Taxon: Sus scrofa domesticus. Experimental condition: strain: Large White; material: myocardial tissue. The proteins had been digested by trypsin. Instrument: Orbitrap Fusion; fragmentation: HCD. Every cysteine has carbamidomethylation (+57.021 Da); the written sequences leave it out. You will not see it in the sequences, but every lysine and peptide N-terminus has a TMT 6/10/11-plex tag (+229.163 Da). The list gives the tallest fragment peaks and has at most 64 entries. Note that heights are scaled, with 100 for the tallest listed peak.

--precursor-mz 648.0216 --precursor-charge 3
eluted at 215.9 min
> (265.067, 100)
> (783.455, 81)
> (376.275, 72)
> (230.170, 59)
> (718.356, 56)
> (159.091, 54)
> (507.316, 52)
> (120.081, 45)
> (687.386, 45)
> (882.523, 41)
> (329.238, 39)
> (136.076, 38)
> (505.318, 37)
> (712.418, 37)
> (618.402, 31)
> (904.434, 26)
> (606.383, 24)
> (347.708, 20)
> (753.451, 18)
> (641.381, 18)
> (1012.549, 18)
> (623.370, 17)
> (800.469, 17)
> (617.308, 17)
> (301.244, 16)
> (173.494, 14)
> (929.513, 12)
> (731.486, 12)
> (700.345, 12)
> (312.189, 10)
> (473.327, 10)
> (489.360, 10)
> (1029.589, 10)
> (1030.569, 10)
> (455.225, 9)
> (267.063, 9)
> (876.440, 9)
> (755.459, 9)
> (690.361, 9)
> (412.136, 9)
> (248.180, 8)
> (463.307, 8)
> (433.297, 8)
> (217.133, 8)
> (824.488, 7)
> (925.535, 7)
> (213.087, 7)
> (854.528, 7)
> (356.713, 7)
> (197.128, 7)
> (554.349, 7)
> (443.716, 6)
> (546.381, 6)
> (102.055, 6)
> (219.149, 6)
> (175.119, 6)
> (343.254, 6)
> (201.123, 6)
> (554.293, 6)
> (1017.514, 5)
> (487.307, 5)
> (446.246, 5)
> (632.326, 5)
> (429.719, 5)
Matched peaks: 376.275 = y1+, 230.170 = whole tag, 718.356 = b5+, 159.091 = immonium W, 507.316 = y2+, 120.081 = immonium F, 904.434 = b6+, 606.383 = y3+, 753.451 = y4+, 617.308 = b4+, 700.345 = b5-H2O+, 876.440 = a6+, 690.361 = a5+, 824.488 = y5+, 925.535 = y6+, 102.055 = immonium E, 1017.514 = b7+, 446.246 = b2+
Putative peptide: SEGNTWLTAFVMK
Posterior probability: 0.99
Matched intensity: 38%
Cleavages seen: 10 of 12
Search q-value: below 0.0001
Precursor neutral mass: 1941.043 Da
Order not fixed by the main ion series: S1-E2, G3-N4